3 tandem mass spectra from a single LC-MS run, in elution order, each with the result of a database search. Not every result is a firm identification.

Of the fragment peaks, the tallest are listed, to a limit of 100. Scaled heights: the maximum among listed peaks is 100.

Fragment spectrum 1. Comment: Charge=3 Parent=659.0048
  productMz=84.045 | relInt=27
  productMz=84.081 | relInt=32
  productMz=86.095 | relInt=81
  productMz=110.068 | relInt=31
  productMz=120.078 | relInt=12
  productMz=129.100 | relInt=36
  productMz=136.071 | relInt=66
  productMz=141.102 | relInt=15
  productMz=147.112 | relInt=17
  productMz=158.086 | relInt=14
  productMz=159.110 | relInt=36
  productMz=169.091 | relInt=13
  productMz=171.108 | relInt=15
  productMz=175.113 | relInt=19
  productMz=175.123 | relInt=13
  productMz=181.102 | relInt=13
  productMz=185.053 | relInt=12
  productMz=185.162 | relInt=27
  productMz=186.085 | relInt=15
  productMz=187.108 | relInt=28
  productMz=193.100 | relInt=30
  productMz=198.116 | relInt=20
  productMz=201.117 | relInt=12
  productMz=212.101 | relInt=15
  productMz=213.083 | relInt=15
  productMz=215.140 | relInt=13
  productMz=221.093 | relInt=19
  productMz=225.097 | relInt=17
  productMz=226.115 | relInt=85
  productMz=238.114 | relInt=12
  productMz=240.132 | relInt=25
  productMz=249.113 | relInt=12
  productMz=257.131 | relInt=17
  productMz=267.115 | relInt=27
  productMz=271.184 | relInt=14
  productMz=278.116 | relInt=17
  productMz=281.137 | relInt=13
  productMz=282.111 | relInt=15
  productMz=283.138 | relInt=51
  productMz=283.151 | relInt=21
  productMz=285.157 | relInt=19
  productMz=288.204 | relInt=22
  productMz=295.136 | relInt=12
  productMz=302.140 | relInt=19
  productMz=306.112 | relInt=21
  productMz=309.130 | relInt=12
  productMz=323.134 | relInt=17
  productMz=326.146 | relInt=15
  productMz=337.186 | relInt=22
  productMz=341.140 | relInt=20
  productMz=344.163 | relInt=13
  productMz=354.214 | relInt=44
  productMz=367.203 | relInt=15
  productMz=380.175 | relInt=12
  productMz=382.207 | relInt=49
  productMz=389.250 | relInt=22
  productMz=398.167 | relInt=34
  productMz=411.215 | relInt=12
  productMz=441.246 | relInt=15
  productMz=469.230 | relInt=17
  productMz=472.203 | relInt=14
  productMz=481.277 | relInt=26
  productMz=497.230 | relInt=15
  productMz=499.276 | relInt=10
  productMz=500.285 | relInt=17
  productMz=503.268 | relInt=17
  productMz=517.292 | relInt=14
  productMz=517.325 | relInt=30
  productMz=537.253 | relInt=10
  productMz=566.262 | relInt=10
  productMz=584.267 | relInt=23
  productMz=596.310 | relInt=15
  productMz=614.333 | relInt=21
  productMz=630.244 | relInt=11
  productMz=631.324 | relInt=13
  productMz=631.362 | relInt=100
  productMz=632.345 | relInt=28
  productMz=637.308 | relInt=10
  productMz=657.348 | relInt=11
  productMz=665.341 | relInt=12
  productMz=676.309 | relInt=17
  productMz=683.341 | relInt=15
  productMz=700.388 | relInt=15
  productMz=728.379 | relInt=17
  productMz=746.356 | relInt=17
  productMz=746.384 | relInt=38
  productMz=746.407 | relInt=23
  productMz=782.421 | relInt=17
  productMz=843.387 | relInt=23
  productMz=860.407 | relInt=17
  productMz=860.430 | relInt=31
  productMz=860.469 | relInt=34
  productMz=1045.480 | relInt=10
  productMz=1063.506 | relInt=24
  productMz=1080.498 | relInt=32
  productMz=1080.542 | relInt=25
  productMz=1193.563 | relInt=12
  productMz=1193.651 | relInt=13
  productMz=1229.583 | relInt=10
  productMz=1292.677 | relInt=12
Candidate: SVDPQGVVIGYNN(+0.98)NQTLR 0.85 or SVDPQGVVIGYNNN(+0.98)QTLR 0.10
Same sequence; the site is what is uncertain.
Error: +6.0 ppm
Assignments (top candidate): {"imm. Q-NH3": 84.045, "imm. L/I": 86.095, "a2": 159.110, "y1": 175.123, "b2": 187.108, "y2-NH3": 271.184, "QGV internal": 285.157, "y2": 288.204, "b3": 302.140, "y3": 389.250, "DPQG internal": 398.167, "PQGVV internal": 481.277, "y4-NH3": 500.285, "b6-H2O": 566.262, "b6": 584.267, "y5-NH3": 614.333, "y5": 631.362, "b7-H2O": 665.341, "b7": 683.341, "y6-H2O": 728.379, "y6": 746.384, "b8": 782.421, "y7-NH3": 843.387, "y7": 860.430, "y9-NH3": 1063.506, "y9": 1080.498, "y11": 1292.677}

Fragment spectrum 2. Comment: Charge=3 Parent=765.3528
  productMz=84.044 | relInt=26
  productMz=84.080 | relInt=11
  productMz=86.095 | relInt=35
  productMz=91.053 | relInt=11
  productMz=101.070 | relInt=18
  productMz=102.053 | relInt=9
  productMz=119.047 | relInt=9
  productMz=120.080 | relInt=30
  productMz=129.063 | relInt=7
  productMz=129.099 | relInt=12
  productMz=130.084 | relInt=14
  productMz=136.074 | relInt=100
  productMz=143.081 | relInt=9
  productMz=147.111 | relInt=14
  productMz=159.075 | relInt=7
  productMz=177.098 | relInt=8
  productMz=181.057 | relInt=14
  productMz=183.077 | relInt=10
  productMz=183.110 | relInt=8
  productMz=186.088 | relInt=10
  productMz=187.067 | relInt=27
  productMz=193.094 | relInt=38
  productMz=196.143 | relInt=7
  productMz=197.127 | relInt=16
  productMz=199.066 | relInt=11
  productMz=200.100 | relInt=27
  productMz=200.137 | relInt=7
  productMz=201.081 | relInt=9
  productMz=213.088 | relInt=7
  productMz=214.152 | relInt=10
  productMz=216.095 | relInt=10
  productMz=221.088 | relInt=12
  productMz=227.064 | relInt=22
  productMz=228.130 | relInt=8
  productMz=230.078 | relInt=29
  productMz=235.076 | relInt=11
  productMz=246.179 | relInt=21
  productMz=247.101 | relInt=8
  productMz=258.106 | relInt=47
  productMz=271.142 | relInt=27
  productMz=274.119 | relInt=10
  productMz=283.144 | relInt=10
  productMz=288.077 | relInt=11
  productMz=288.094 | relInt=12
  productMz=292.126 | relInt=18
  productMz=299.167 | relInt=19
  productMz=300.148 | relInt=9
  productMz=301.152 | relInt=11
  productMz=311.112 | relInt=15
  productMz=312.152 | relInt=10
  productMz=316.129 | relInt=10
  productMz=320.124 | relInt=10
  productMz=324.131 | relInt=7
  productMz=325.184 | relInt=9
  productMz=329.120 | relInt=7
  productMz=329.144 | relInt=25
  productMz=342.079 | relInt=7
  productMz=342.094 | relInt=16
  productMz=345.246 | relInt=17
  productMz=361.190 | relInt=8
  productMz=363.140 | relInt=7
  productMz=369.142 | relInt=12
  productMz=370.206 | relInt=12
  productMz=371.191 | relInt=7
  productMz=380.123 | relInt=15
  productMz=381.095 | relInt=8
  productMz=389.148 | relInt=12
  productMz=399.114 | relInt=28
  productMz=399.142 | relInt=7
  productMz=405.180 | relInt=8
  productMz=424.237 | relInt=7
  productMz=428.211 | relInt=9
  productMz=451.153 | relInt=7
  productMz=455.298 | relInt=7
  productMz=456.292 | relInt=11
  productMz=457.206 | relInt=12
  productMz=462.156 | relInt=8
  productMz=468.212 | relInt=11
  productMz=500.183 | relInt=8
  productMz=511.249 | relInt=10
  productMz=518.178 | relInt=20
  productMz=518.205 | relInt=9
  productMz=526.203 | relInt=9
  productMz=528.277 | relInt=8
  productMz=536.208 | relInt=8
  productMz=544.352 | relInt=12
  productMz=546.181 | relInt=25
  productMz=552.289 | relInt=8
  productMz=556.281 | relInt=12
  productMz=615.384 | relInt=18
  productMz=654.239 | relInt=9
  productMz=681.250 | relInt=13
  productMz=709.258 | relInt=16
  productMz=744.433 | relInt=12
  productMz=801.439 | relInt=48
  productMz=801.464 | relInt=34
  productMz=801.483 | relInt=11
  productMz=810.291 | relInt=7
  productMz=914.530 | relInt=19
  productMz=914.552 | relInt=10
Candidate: EDDGFYM(+15.99)SAGYQIGEAAQVVK 0.90
Error: +6.8 ppm
Assignments: {"imm. E-H2O": 84.044, "imm. K-NH3": 84.080, "imm. L/I": 86.095, "imm. Q": 101.070, "imm. F": 120.080, "y1-NH3": 130.084, "imm. Y": 136.074, "y1": 147.111, "SAG internal": 216.095, "b2-H2O": 227.064, "y2": 246.179, "GEA internal": 258.106, "AGY internal": 292.126, "QIG internal": 299.167, "DGF internal": 320.124, "GEAA internal": 329.144, "b3-H2O": 342.094, "y3": 345.246, "AAQV internal": 370.206, "IGEA internal": 371.191, "b4-H2O": 399.114, "QIGE internal": 428.211, "y4-H2O": 455.298, "y5": 544.352, "b5-H2O": 546.181, "y6": 615.384, "b6-H2O": 709.258, "y7": 744.433, "y8": 801.439, "b7-CH4SO": 810.291, "y9": 914.530}

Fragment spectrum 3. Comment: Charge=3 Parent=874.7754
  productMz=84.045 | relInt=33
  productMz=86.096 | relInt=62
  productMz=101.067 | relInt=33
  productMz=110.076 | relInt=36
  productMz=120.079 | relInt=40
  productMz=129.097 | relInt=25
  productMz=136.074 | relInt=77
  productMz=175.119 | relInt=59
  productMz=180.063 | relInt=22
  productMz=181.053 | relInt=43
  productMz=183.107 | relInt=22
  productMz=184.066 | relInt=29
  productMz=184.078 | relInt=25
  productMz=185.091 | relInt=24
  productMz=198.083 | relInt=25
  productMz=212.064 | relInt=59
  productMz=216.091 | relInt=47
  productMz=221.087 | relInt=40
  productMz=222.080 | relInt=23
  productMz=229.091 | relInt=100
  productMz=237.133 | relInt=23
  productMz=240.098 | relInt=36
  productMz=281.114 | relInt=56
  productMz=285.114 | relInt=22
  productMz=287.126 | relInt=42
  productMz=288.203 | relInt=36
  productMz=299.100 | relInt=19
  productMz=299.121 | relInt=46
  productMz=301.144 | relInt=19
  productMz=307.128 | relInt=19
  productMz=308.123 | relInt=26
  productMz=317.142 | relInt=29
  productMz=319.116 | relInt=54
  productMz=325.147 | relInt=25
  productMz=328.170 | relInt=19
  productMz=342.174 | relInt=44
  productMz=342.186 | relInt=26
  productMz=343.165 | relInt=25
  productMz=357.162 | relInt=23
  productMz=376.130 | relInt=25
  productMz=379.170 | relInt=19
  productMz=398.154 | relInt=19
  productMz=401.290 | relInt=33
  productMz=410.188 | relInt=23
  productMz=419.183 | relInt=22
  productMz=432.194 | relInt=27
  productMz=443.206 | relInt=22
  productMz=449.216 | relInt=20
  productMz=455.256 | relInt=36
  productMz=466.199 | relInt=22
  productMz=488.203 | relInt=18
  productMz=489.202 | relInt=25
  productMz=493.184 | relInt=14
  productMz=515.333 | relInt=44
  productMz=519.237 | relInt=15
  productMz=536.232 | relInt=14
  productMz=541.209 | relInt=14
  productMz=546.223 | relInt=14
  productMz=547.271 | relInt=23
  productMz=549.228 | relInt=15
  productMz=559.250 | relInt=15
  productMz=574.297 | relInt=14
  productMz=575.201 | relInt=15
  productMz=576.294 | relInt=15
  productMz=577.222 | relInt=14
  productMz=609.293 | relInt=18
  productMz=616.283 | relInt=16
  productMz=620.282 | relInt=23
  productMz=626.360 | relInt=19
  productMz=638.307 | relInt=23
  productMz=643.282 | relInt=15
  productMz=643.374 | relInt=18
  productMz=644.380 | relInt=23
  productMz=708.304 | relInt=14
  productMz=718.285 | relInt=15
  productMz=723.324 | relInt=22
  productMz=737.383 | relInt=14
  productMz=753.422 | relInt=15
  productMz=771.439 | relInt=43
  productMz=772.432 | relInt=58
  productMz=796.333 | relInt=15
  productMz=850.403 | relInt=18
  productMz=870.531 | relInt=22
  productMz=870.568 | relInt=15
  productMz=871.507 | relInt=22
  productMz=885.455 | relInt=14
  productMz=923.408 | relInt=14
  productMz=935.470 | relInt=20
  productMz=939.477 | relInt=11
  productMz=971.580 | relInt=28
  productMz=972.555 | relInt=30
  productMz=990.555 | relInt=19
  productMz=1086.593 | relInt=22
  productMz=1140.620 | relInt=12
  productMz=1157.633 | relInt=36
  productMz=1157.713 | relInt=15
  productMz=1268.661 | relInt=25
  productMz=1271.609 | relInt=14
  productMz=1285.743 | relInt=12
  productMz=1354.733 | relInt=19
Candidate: NNILAQSGSYAMSQANTVQQ(+0.98)NILR 0.75 or NNILAQSGSYAMSQANTVQ(+0.98)QNILR 0.15 or NNILAQSGSYAMSQANTVQQN(+0.98)ILR 0.10
Same sequence; the site is what is uncertain.
Assignments (top candidate): {"imm. Q-NH3": 84.045, "imm. L/I": 86.096, "imm. Y": 136.074, "y1": 175.119, "b2-NH3": 212.064, "b2": 229.091, "y2": 288.203, "GSY internal": 308.123, "b3-NH3": 325.147, "b3": 342.174, "y3": 401.290, "b4": 455.256, "y4": 515.333, "y5": 644.380, "y6": 772.432, "y7": 871.507, "b9": 885.455, "y8": 972.555, "y9": 1086.593, "y10-NH3": 1140.620, "y10": 1157.633, "y11-NH3": 1268.661, "y12-H2O": 1354.733}

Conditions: Protease: trypsin.